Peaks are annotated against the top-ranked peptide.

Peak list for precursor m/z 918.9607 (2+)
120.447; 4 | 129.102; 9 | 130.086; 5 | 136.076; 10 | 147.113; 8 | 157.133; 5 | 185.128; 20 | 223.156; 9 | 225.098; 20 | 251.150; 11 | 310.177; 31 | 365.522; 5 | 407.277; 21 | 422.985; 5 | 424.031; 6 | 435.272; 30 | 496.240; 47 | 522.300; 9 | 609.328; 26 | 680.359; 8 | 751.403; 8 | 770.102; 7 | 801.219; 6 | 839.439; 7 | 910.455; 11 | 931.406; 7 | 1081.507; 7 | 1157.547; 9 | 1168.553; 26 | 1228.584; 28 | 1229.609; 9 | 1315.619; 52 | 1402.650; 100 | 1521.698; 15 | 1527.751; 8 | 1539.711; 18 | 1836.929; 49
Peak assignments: 147.113: y(1)+; 310.177: y(2)+; 496.240: y(4)+; 609.328: y(5)+; 680.359: y(6)+; 751.403: y(7)+; 1081.507: y(10)+; 1168.553: y(11)+; 1315.619: y(12)+; 1402.650: y(13)+; 1539.711: y(14)+; 185.128: b(2)+; 435.272: b(4)+; 522.300: b(5)+; 1157.547: b(11)+; 1228.584: b(12)+; 1527.751: b(15)+; 129.102: y(1)-H2O+; 130.086: y(1)-NH3+; 1521.698: y(14)-H2O+; 839.439: b(8)-H2O+; 157.133: a(2)+; 407.277: a(4)+; 910.455: precursor-NH3++; 223.156: internal LH-CO; 225.098: internal HS; 251.150: internal LH; 136.076: imm(Y)
Possible sequences: {"ALLHSFSTNDAALGEYK": 0.99}
Elemental formula: C82H125N21O27
Precursor mass error: +0.8 ppm
Explained intensity: 85%
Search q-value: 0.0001
Protein match: Eukaryotic translation initiation factor 4E-binding protein Mextli isoform X1 (LOC113493257, A0A7E5VF71)
Protein positions: 315-331
Residues the ladder does not order: A1-L2, T8-D10, G14-E15

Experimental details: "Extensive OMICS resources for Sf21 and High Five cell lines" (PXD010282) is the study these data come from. The study covers Spodoptera frugiperda and Trichoplusia ni. Sample details: strain: High Five; material: cells; extract: tryptic peptides, high pH reversed-phase prefractionated; method: MaxQuant Andromeda peak list, HCD FTMS. Digest: trypsin. The peak lists were processed by MaxQuant, which moves fragments of known charge to their 1+ m/z.